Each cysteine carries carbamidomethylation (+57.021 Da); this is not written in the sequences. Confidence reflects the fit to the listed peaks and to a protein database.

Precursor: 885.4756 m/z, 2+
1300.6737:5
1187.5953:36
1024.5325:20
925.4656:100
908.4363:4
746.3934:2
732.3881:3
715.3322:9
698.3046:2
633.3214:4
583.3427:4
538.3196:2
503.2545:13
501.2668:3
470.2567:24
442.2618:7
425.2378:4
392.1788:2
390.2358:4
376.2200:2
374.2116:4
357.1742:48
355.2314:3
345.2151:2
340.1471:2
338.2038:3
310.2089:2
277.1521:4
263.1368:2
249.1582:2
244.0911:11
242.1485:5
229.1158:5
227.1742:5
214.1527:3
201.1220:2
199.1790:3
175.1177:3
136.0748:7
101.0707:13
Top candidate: LDQLIYVPLPDEQAR
Reliability: near certain, 99%
Modified residues: none
Chemical formula: C80H128N20O25
Calculated mass: 1768.9359 Da
Mass error: +0.4 ppm
Matched intensity: 93%
Backbone bonds with an ion: 10 of 14
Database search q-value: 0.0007
Protein match: AAA family ATPase (DASC09_051780, A0AAV5QSQ0)
Position in protein: 650-664
Observed mass: 1768.937 Da
Order not shown by the fragments: L1-D2, P8-L9, P10-D11, Q13-A14
Marked peaks:
1300.6737:5 <y11>
1187.5953:36 <y10>
1024.5325:20 <y9>
925.4656:100 <y8>
908.4363:4 <y8-NH3>
746.3934:2 <?>
732.3881:3 <?>
715.3322:9 <y6>
698.3046:2 <y6-NH3>
633.3214:4 <?>
583.3427:4 <b5>
538.3196:2 <?>
503.2545:13 <y4>
501.2668:3 <?>
470.2567:24 <b4>
442.2618:7 <a4>
425.2378:4 <?>
392.1788:2 <?>
390.2358:4 <internal LIY>
376.2200:2 <internal IYV>
374.2116:4 <y3>
357.1742:48 <b3>
355.2314:3 <internal QLI>
345.2151:2 <?>
340.1471:2 <b3-NH3>
338.2038:3 <?>
310.2089:2 <internal VPL>
277.1521:4 <internal IY>
263.1368:2 <internal YV>
249.1582:2 <internal IY-CO>
244.0911:11 <internal DQ>
242.1485:5 <internal QL>
229.1158:5 <b2>
227.1742:5 <internal LI>
214.1527:3 <internal QL-CO>
201.1220:2 <a2>
199.1790:3 <internal LI-CO>
175.1177:3 <y1>
136.0748:7 <Y immonium>
101.0707:13 <Q immonium>

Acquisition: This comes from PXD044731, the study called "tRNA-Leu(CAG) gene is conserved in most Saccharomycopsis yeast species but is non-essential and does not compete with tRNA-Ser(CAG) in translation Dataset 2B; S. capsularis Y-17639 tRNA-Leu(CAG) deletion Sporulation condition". Material from Saccharomycopsis capsularis was analysed. Experimental condition: strain: NRRL Y-17639; genotype: tRNA-Leu(CAG) deletion; material: cells; treatment: sporulation condition; medium: YM agar; time: 24 days at 25 °C. Cleaved with trypsin. Acquired on Q Exactive. Fragment m/z values are singly charged equivalents where a charge could be assigned, and as recorded otherwise.